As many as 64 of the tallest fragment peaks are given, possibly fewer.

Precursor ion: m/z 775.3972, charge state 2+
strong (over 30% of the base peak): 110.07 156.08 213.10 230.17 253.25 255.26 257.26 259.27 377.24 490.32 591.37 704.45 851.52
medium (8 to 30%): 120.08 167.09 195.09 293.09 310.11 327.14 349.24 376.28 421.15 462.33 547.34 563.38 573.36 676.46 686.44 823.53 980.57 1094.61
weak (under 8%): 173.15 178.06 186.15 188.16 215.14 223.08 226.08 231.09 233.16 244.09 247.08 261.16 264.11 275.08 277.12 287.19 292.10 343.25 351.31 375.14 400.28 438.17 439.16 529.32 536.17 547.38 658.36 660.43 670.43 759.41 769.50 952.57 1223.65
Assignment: (tmt)-FLTLFENENGH (high)
PTMs: a TMT 6/10/11-plex tag on the N-terminus
Share of listed intensity explained: 68%
Bonds covered: 10 of 10
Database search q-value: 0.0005
Measured neutral mass: 1548.780 Da
Residues whose order the peaks leave open: none
Marked peaks: 156.08 -> y1, 591.37 -> b3, 110.07 -> imm. H, 230.17 -> intact tag, 704.45 -> b4, 377.24 -> b1, 490.32 -> b2, 213.10 -> y2, 851.52 -> b5, 120.08 -> imm. F, 980.57 -> b6, 349.24 -> a1, 573.36 -> b3-18, 686.44 -> b4-18, 195.09 -> y2-18, 462.33 -> a2, 676.46 -> a4, 823.53 -> a5, 310.11 -> y3-17, 1094.61 -> b7, 327.14 -> y3, 563.38 -> a3, 226.08 -> int EN-18, 277.12 -> int FE, 244.09 -> int EN, 952.57 -> a6, 438.17 -> y4-18, 233.16 -> int LF-28, 215.14 -> int LT, 1223.65 -> b8, 261.16 -> int LF, 439.16 -> y4-17

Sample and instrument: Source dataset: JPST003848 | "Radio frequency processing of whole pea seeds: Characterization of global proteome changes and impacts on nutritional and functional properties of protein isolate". Source organism: Lathyrus oleraceus subsp. oleraceus. Digestion protease: trypsin. Which instrument? Q Exactive.